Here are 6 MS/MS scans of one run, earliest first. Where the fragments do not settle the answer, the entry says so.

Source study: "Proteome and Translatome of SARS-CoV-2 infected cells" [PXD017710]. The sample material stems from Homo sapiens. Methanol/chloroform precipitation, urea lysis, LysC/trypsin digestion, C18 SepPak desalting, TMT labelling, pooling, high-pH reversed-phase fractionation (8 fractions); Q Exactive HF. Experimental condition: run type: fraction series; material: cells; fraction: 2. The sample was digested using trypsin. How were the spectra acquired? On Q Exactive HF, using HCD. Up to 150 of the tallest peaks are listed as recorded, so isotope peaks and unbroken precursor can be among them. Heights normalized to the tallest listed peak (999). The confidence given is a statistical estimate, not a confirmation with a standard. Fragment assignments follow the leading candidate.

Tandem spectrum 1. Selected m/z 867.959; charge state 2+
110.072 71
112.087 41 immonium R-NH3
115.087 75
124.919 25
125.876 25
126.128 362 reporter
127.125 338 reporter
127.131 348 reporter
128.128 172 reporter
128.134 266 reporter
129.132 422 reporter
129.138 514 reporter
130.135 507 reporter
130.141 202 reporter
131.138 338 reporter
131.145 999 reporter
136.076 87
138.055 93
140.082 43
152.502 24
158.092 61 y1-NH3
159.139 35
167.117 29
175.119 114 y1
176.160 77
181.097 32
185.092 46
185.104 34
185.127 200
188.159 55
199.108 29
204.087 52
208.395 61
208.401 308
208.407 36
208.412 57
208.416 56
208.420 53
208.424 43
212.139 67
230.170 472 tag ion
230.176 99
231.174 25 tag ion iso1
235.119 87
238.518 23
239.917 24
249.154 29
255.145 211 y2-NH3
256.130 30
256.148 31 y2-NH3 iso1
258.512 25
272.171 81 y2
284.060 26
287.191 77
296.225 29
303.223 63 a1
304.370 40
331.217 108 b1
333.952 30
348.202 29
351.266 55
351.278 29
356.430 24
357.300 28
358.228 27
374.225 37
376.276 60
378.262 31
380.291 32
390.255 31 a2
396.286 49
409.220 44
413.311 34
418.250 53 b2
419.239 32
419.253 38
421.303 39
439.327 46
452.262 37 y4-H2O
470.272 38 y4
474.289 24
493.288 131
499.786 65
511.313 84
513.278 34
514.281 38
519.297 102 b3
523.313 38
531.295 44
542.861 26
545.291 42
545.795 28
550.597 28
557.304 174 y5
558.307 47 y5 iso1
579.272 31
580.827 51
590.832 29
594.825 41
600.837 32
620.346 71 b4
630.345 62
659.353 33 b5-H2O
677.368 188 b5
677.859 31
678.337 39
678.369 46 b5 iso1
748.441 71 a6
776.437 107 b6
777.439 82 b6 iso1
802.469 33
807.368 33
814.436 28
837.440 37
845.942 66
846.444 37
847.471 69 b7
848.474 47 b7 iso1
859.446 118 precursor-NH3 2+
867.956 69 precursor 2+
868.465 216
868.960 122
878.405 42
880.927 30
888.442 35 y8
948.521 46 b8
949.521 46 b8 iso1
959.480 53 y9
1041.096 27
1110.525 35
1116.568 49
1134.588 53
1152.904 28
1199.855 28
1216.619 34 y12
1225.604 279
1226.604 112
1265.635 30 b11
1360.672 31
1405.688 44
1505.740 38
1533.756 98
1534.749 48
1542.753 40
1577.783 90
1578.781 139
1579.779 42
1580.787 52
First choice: [TMT6plex]-TSTTGVATTQ[Deamidated]SPTPR
Probability correct: 0.98
Could also be: -
Formula: C69[13C]4H124N19[15N]O28; Organism: Homo sapiens

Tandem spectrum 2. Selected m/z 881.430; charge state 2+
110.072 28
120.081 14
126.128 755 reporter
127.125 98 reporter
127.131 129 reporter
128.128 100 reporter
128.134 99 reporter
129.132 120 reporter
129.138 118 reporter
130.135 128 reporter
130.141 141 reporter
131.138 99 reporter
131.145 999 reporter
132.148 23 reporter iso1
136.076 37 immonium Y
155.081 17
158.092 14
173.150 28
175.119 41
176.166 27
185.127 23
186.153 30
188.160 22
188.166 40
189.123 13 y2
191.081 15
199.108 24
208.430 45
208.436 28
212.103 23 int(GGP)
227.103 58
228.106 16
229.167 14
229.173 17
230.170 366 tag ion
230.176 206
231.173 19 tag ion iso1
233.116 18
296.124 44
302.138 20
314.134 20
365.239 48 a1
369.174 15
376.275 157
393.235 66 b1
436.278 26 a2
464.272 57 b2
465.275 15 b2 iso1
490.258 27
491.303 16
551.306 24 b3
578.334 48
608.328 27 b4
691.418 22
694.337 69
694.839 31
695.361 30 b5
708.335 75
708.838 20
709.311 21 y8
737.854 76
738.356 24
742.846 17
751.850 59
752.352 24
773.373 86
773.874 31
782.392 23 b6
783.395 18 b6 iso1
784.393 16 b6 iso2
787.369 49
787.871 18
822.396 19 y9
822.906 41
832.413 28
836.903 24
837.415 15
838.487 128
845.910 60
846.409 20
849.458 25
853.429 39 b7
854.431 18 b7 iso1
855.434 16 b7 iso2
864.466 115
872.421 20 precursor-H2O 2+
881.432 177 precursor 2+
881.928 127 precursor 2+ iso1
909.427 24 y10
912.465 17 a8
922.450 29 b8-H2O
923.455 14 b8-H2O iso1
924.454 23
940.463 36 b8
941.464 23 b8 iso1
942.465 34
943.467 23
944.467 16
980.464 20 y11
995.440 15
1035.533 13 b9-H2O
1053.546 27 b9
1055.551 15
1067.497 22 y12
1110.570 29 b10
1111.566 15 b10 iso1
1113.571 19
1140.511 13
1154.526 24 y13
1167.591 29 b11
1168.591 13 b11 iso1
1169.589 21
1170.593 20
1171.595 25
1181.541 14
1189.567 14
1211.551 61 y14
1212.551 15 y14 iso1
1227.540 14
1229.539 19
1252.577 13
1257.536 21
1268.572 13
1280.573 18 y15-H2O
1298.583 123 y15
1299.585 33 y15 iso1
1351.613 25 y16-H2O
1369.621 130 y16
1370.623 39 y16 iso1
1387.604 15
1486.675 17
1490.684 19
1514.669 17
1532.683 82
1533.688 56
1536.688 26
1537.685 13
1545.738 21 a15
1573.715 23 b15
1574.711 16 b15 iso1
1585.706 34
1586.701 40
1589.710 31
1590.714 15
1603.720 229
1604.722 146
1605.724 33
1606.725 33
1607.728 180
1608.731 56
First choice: [TMT6plex]-YASGSSASLGGPESAVA with a sodium ion in place of a proton (+21.982 Da); the site is not settled
Probability correct: 0.90
Could also be: -
Organism: Homo sapiens

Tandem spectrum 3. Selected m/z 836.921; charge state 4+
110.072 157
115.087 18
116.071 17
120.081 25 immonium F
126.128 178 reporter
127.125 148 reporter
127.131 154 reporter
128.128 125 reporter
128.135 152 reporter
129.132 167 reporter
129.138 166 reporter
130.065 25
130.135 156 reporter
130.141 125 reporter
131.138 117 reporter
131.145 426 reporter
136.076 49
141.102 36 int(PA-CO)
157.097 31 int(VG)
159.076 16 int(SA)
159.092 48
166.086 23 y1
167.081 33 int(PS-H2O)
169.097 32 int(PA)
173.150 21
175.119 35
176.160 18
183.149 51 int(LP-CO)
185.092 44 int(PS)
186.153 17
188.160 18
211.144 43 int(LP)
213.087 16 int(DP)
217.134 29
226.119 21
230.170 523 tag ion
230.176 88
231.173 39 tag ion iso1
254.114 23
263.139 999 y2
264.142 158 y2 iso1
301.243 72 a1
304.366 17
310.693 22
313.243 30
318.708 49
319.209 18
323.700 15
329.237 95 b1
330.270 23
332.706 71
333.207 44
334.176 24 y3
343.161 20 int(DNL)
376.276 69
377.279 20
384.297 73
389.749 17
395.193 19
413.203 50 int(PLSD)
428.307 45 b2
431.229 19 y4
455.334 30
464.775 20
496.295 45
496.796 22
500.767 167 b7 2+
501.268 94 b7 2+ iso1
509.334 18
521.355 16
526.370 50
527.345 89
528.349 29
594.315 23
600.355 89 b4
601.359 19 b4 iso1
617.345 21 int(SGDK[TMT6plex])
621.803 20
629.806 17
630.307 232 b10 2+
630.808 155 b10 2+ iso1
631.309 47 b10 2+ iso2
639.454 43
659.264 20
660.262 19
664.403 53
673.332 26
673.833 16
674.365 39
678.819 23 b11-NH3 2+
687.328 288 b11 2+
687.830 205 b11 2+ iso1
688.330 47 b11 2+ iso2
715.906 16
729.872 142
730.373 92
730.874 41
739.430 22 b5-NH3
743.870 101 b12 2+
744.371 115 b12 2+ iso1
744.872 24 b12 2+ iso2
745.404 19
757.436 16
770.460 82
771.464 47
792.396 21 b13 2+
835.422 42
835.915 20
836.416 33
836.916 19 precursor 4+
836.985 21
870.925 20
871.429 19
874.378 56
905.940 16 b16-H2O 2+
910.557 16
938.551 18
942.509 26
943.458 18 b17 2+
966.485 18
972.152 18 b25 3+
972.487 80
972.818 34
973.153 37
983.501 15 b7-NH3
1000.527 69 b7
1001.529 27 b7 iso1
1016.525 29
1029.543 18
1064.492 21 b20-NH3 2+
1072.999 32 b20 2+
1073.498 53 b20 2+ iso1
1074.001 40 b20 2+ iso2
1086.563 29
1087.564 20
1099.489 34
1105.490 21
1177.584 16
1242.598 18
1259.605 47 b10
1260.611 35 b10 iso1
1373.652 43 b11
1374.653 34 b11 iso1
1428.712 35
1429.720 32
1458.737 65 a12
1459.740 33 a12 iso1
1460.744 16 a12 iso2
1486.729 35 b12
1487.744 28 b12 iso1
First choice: [TMT6plex]-VVGDREN[Deamidated]GSDNLPSSAGSGDK[TMT6plex]PLSDPAPF
Probability correct: 0.90
Could also be: -
Formula: C137[13C]8H228N36[15N]2O52; Organism: Homo sapiens

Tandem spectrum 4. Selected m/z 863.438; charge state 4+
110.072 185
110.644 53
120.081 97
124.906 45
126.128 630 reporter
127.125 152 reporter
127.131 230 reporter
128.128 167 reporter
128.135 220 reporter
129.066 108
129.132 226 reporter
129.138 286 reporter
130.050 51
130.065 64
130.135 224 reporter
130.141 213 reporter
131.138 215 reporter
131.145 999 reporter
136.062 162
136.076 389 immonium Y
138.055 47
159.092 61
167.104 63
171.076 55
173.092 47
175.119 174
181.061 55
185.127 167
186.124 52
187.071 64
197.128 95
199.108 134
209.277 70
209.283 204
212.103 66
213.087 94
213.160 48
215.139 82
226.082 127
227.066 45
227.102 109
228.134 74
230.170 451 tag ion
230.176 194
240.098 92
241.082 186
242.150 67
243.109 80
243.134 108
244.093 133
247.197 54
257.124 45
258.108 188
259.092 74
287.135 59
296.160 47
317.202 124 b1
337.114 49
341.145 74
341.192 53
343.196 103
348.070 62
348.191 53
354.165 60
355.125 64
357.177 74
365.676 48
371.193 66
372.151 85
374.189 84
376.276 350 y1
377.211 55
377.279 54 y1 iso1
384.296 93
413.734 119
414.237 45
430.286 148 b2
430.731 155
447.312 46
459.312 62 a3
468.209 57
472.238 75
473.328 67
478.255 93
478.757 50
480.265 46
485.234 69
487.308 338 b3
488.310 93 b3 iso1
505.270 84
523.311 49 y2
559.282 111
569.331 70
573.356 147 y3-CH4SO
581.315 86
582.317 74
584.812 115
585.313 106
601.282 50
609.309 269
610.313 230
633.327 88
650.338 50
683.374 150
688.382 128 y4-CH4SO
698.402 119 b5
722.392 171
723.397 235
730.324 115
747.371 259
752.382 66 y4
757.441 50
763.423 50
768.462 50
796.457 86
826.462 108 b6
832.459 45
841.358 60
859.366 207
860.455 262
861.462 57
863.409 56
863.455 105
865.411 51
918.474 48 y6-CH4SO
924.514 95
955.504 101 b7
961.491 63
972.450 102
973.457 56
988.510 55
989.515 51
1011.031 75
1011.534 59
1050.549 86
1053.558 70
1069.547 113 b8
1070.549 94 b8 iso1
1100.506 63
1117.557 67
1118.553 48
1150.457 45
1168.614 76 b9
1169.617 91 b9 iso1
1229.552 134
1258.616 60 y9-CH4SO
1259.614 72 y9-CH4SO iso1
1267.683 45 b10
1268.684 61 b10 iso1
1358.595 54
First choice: [TMT6plex]-SLGPNQENVVQNEIIVYPENTEDNM[Oxidation]K[TMT6plex] at M+2
Probability correct: 0.30
Could also be: [TMT6plex]-SLGPNQENVVQN[Deamidated]EIIVYPENTEDNM[Oxidation]K[TMT6plex] at M+1 (confidence 0.30); [TMT6plex]-SLGPNQENVVQNEIIVYPEN[Deamidated]TEDNM[Oxidation]K[TMT6plex] at M+1 (confidence 0.20); [TMT6plex]-SLGPNQENVVQ[Deamidated]NEIIVYPENTEDNM[Oxidation]K[TMT6plex] at M+1 (confidence 0.05)
Either deamidation, or the instrument picked a heavier isotope.
Organism: Homo sapiens

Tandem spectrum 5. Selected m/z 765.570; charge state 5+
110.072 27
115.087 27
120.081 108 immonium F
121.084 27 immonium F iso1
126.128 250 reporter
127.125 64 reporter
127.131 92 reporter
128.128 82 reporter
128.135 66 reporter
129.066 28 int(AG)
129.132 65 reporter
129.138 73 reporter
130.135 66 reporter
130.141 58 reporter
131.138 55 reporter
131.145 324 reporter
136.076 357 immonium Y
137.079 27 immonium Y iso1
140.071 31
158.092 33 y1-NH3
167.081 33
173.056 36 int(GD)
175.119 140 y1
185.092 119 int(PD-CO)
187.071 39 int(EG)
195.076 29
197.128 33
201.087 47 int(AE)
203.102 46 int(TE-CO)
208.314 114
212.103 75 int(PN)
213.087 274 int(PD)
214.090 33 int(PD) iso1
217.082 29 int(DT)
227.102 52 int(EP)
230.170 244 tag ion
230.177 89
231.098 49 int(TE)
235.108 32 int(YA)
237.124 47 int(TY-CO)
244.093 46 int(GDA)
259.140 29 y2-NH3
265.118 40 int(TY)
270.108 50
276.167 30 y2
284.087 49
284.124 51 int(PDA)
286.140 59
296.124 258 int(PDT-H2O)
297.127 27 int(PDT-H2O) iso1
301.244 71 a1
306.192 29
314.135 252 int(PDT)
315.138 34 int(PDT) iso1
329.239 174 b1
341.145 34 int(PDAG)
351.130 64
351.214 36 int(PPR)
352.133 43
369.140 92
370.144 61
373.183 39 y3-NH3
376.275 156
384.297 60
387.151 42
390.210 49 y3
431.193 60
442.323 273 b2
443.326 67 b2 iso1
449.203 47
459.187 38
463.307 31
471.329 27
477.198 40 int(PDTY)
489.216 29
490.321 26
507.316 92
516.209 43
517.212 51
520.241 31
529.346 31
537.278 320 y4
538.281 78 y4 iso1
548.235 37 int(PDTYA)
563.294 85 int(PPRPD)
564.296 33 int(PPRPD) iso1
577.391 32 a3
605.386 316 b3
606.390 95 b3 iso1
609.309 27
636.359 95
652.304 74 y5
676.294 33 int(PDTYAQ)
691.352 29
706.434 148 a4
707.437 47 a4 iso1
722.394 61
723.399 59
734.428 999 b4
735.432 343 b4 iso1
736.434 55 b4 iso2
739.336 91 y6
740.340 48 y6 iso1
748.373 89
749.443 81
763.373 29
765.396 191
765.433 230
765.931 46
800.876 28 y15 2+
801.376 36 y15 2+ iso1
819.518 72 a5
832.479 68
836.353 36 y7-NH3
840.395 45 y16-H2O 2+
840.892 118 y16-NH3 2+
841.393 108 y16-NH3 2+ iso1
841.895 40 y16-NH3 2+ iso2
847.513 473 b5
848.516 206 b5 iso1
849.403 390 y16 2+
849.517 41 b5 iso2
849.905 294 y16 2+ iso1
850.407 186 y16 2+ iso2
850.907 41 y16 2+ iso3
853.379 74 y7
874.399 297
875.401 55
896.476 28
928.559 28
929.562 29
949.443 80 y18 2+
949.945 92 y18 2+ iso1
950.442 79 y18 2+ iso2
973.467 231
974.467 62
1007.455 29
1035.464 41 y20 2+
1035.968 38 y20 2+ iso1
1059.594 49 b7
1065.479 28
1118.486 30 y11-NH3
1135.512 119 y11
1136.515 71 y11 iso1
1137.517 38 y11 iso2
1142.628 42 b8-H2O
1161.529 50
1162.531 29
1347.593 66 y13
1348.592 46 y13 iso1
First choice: [TMT6plex]-VLYEIPDTYAQTEGDAEPPRPDAGGPNSDFNTR at M+2
Probability correct: 0.99
Could also be: -
Formula: C163[13C]4H250N43[15N]O59; Organism: Homo sapiens

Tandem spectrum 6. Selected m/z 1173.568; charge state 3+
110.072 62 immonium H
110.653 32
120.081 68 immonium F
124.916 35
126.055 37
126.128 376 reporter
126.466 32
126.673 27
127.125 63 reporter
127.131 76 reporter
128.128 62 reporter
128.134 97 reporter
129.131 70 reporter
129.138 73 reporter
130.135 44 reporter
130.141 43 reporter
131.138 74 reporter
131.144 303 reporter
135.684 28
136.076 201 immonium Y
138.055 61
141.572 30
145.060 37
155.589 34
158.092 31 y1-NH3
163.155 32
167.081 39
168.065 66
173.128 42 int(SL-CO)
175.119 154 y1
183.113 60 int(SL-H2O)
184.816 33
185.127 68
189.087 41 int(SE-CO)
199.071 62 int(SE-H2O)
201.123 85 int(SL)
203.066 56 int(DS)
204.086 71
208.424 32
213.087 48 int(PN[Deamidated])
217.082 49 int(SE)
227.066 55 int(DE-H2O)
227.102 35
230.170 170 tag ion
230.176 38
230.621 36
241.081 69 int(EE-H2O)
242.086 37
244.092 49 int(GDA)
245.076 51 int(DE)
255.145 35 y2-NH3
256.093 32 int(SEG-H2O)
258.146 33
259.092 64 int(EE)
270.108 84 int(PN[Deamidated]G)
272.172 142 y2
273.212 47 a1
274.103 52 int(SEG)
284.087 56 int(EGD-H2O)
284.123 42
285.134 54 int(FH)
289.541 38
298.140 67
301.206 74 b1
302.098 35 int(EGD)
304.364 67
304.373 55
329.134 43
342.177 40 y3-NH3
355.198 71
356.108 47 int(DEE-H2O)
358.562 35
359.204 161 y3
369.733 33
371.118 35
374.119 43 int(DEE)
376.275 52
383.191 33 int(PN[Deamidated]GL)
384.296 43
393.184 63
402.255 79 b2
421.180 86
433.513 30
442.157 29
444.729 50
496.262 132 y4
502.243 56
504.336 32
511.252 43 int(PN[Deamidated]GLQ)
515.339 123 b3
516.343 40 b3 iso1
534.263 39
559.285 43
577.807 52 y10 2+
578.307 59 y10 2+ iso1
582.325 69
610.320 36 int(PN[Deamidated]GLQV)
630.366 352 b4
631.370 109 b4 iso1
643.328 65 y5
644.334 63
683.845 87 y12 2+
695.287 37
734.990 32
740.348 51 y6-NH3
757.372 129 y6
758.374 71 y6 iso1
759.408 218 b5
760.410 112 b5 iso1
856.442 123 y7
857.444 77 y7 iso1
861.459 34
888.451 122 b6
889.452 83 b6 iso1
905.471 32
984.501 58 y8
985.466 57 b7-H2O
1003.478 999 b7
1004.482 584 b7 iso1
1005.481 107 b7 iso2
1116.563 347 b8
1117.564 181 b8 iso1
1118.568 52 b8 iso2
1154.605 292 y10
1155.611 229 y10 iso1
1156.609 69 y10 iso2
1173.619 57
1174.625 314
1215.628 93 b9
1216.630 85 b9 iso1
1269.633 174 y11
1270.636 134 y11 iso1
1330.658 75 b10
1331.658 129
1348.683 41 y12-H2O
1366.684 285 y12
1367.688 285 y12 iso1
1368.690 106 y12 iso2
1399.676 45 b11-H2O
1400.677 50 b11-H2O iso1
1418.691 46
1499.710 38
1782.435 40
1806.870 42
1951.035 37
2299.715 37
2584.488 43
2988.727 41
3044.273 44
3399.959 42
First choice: [TMT6plex]-ATLDEEDLVDSLSEGDAYPN[Deamidated]GLQVNFHSPR
Probability correct: 0.90
Could also be: -
Formula: C149[13C]4H233N38[15N]O56; Organism: Homo sapiens